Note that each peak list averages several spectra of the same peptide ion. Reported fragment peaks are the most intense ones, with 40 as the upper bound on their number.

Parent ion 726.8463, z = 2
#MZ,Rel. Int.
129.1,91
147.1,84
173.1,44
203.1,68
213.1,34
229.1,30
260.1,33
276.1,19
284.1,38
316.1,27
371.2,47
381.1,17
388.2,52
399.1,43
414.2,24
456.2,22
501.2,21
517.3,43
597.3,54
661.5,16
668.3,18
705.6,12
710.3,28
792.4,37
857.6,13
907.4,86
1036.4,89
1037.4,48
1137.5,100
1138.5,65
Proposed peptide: DSLTEDQFEQLK
Reliability: confident
Theoretical neutral mass: 1451.6780 Da; Intensity explained: 70%; Bonds covered: 9 of 11; Stretches of unproven order: D1-S2, Q7-F8
Labelled peaks:
129.1,y1-H2O
147.1,y1
203.1,b2
260.1,y2
316.1,b3
371.2,y3-NH3
388.2,y3
399.1,b4-H2O
517.3,y4
792.4,y6
907.4,y7
1036.4,y8
1037.4,y8 isotope
1137.5,y9
1138.5,y9 isotope

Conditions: Organism(s): Zea mays. Fragment ions were generated by HCD. Expect fragment mass errors of up to 0.5 m/z.